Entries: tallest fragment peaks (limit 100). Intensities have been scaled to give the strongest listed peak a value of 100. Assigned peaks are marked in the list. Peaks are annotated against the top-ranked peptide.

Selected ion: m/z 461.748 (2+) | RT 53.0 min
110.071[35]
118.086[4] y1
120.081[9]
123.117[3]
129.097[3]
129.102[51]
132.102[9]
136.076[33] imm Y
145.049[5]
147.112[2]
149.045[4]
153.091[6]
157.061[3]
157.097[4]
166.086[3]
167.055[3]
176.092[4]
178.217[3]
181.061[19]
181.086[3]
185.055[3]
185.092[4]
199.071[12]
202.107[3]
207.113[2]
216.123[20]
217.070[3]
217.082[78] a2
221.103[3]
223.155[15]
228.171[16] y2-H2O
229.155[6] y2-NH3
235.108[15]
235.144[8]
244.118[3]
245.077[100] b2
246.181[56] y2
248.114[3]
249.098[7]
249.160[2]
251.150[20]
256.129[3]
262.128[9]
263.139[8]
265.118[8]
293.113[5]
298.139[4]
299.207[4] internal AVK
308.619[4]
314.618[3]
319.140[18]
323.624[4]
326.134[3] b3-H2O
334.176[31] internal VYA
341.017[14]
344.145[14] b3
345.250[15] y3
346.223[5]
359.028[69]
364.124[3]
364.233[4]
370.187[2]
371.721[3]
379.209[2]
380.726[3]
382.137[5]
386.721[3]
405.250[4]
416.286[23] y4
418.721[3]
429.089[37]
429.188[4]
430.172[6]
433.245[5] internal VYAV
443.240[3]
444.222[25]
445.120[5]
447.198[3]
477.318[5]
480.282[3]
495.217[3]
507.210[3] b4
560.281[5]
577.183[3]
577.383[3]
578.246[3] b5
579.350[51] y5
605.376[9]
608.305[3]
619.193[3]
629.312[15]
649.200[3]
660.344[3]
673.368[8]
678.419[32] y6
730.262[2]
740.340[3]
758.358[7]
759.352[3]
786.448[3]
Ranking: {"DEVYAVKV": 0.99}
Molecular formula: C42H67N9O14
Calculated monoisotopic mass: 921.4807 Da
Bonds covered: 6 of 7
From protein: Protein kinase C epsilon type (PRKCE, Q02156)
Location: 431-438
Residues the ladder does not order: D1-E2

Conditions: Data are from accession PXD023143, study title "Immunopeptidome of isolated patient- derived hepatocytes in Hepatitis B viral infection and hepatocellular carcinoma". Sampled organism(s): Homo sapiens. Experimental condition: extract: HLA-I bound peptides (immunoprecipitation). Digestion enzyme: none used. Mass spectrometer Orbitrap Fusion Lumos, fragmentation HCD.